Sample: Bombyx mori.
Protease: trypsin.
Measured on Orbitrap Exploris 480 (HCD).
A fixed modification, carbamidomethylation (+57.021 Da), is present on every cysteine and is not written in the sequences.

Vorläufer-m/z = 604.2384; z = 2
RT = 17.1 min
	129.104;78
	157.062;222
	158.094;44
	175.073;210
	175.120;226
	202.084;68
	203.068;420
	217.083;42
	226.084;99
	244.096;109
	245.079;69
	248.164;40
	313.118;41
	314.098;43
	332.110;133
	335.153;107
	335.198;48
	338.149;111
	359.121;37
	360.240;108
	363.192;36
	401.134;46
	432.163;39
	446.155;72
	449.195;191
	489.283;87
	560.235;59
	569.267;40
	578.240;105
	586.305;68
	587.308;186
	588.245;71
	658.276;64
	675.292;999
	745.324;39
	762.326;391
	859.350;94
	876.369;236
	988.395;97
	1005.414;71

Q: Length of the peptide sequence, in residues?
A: Residues: 10.

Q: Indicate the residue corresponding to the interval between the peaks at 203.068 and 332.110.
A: The peaks are 129.042 apart, matching glutamate (E) with residue mass 129.043.

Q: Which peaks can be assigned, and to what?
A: 175.120 is y1 +R | 335.153 is y2 +C | 449.195 is y3 +N | 578.240 is y4 +E | 675.292 is y5 +P | 338.149 is y5^2+ | 762.326 is y6 +S | 876.369 is y7 +N | 1005.414 is y8 +E | 203.068 is b2 +SD | 332.110 is b3 +E | 446.155 is b4 +N | 158.094 is y1-17 | 859.350 is y7-17 | 988.395 is y8-17 | 314.098 is b3-18 | 175.073 is a2 | 202.084 is internal NS | 217.083 is internal DE-28 | 226.084 is internal EN-18 | 244.096 is internal EN | 245.079 is internal DE | 359.121 is internal DEN

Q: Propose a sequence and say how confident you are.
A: SDENSPENCR
Reliability: very strong